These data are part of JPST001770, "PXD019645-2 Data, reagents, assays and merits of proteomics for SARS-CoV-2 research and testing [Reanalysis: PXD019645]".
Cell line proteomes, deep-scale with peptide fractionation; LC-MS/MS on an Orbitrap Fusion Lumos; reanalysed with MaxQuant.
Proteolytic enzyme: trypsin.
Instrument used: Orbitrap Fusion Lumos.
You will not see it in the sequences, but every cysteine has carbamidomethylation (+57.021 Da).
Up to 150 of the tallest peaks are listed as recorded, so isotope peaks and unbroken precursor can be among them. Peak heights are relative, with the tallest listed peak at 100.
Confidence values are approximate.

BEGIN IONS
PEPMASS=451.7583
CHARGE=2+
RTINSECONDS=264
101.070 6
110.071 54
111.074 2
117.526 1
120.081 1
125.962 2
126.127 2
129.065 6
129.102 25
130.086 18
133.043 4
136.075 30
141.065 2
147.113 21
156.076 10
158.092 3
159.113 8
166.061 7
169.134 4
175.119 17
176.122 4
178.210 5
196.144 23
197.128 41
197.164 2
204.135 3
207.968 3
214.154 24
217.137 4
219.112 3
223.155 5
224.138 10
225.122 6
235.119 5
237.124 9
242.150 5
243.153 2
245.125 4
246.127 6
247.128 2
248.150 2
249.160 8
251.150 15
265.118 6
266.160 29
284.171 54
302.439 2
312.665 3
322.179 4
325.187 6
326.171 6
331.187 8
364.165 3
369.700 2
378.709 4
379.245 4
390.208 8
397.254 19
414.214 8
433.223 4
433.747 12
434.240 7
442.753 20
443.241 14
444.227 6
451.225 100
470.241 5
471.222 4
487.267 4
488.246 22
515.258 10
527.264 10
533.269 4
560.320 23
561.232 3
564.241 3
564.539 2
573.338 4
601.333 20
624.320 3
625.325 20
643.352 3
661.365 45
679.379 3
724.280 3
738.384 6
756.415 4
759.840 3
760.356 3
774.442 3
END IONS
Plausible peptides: {"QLTYIHK": "very high, 99%"}
Modifications: none
Elemental formula: C42H67N11O11
Theoretical neutral mass: 901.5022 Da
Mass error: -0.1 ppm
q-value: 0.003
Precursor neutral mass: 901.502 Da
Interpreted peaks:
mz,ion
101.070,a1
110.071,H immonium
111.074,H immonium 13C
129.102,y1-H2O
130.086,y1-NH3
136.075,Y immonium
147.113,y1
214.154,a2
223.155,int. IH-CO
224.138,b2-H2O
225.122,b2-NH3
237.124,int. TY-CO
242.150,b2
243.153,b2 13C
251.150,int. IH
265.118,int. TY
266.160,y2-H2O
284.171,y2
322.179,y5-H2O++
325.187,b3-H2O
326.171,b3-NH3
331.187,y5++
369.700,b6-H2O++
378.709,b6++
379.245,y3-H2O
397.254,y3
414.214,int. YIH
442.753,parent-H2O++
443.241,parent-NH3++
488.246,b4-H2O
515.258,int. TYIH
560.320,y4
601.333,b5-H2O
643.352,y5-H2O
661.365,y5
738.384,b6-H2O
774.442,y6